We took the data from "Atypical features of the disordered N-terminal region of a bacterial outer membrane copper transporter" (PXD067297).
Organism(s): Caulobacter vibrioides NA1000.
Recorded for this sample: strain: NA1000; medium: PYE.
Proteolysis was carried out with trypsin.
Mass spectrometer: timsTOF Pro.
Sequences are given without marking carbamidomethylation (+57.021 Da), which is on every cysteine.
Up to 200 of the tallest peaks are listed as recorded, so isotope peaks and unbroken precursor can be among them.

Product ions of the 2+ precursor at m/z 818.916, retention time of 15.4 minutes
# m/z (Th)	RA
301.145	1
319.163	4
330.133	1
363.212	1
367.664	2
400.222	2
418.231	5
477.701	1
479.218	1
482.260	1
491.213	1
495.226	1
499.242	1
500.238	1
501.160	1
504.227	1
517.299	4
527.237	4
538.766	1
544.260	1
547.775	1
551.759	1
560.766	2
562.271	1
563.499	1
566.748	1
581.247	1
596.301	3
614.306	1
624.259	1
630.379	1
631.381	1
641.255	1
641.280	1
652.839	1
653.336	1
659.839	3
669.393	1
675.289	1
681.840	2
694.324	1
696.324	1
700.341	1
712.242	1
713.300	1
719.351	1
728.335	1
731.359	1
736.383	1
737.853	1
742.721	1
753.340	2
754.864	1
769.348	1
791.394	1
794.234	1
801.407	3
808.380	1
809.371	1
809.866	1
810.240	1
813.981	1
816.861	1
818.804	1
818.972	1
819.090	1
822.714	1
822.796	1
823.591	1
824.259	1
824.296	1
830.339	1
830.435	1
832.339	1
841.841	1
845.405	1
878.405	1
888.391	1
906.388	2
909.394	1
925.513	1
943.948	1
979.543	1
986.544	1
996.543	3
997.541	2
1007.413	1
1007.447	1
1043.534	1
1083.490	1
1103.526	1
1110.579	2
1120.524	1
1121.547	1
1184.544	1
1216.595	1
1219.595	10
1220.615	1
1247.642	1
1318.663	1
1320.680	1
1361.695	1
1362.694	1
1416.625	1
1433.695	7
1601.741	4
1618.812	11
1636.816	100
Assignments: y3-H2O (301.145), y3 (319.163), y4-H2O (400.222), y4 (418.231), b10-H2O²⁺ (495.226), a5 (499.242), b10²⁺ (504.227), y5 (517.299), b5 (527.237), b11-H2O²⁺ (551.759), b11²⁺ (560.766), b6-NH3 (624.259), y6 (630.379), b6 (641.280), y13²⁺ (652.839), y13²⁺ M+1 (653.336), b13²⁺ (659.839), y15-H2O²⁺ (736.383), b8 (769.348), a9 (878.405), b9-H2O (888.391), b9 (906.388), y9 (925.513), y10 (996.543), y10 M+1 (997.541), b10 (1007.447), y11 (1110.579), b11 (1120.524), b12 (1219.595), y12 (1247.642), b13 (1318.663), y14 (1361.695), b14 (1433.695), prec (1636.816)
Potential peptides:
1. FQGGHNAGHTLVVDGK 99%
PTMs: none | Bond coverage: 13 of 15 | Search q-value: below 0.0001 | Measured neutral mass: 1635.817 Da | Residues whose order the peaks leave open: F1-Q2, G15-K16